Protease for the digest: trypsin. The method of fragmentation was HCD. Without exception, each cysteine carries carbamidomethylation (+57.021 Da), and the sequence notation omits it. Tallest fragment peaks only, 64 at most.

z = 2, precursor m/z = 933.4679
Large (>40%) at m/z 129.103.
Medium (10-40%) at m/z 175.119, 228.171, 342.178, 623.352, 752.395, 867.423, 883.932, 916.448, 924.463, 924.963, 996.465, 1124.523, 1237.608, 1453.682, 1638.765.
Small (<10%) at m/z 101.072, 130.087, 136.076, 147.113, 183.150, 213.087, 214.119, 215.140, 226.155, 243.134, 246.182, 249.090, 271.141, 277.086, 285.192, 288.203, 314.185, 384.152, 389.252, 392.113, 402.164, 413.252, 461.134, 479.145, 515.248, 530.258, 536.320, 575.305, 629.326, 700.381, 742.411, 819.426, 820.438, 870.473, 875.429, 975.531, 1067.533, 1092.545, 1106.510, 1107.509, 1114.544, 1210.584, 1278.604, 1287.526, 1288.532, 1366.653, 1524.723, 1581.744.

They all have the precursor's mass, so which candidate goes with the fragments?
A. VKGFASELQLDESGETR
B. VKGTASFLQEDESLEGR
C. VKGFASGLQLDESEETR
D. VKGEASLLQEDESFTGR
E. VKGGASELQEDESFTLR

Pick E, VKGGASELQEDESFTLR. The number of matched b and y ions is 6 for A, 6 for B, 7 for C, 6 for D and 23 for E.

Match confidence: confident, 99%
Identified fragments: y1 at 175.119 | y2 at 288.203 | y3 at 389.252 | y4 at 536.320 | y5 at 623.352 | y6 at 752.395 | y7 at 867.423 | y8 at 996.465 | y9 at 1124.523 | y10 at 1237.608 | y11 at 1366.653 | y12 at 1453.682 | y13 at 1524.723 | y14 at 1581.744 | y15 at 1638.765 | y16++ at 883.932 | b2 at 228.171 | b3 at 285.192 | b5 at 413.252 | b7 at 629.326 | b8 at 742.411 | b9 at 870.473 | b11 at 1114.544 | y9-H2O at 1106.510 | precursor-H2O++ at 924.463 | internal TL at 215.140 | internal EL at 243.134 | internal KGGA at 314.185 | imm Q at 101.072 | precursor-H2O++ iso1 at 924.963 | y9-H2O iso1 at 1107.509